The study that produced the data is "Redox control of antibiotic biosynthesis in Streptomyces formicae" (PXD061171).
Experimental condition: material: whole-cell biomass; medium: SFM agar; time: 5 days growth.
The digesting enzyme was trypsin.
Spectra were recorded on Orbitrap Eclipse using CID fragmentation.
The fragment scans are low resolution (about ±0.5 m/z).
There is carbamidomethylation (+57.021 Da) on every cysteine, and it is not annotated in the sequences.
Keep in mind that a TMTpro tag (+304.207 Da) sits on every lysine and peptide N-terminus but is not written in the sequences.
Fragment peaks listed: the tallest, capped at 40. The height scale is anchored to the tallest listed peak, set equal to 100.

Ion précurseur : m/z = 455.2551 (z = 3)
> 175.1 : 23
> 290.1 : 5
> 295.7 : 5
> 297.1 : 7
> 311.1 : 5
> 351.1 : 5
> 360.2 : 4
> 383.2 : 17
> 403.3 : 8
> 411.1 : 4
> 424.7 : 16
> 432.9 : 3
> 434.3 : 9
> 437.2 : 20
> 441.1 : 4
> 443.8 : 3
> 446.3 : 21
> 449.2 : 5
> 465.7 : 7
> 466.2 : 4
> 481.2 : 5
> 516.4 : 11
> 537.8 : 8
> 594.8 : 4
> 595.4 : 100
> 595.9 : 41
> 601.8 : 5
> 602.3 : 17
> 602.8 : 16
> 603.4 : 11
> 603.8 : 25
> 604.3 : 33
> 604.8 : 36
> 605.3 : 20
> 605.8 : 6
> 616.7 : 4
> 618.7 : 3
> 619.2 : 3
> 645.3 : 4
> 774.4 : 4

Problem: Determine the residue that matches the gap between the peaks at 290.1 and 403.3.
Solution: Spacing 113.2 -> leucine or isoleucine (L/I), residue mass 113.1.

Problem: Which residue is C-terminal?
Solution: Residue: arginine (R).

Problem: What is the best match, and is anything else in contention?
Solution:
#1 EREELIDR [high, 99%]

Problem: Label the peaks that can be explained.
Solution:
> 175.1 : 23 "y1"
> 290.1 : 5 "y2"
> 295.7 : 5 "b2++"
> 297.1 : 7 "unassigned"
> 311.1 : 5 "unassigned"
> 351.1 : 5 "unassigned"
> 360.2 : 4 "unassigned"
> 383.2 : 17 "unassigned"
> 403.3 : 8 "y3"
> 411.1 : 4 "unassigned"
> 424.7 : 16 "b4++"
> 432.9 : 3 "unassigned"
> 434.3 : 9 "b1"
> 437.2 : 20 "unassigned"
> 441.1 : 4 "unassigned"
> 443.8 : 3 "unassigned"
> 446.3 : 21 "unassigned"
> 449.2 : 5 "unassigned"
> 465.7 : 7 "y7++"
> 466.2 : 4 "unassigned"
> 481.2 : 5 "b5++"
> 516.4 : 11 "y4"
> 537.8 : 8 "b6++"
> 594.8 : 4 "unassigned"
> 595.4 : 100 "b7++"
> 595.9 : 41 "unassigned"
> 601.8 : 5 "unassigned"
> 602.3 : 17 "unassigned"
> 602.8 : 16 "unassigned"
> 603.4 : 11 "unassigned"
> 603.8 : 25 "unassigned"
> 604.3 : 33 "unassigned"
> 604.8 : 36 "unassigned"
> 605.3 : 20 "unassigned"
> 605.8 : 6 "unassigned"
> 616.7 : 4 "unassigned"
> 618.7 : 3 "unassigned"
> 619.2 : 3 "unassigned"
> 645.3 : 4 "y5"
> 774.4 : 4 "y6"

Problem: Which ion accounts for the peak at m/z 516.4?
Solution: The signal at m/z 516.4 corresponds to y4, namely the last 4 residues (LIDR), charge 1+.

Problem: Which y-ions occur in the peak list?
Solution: y1, y2, y3, y4, y5, y6 and y7.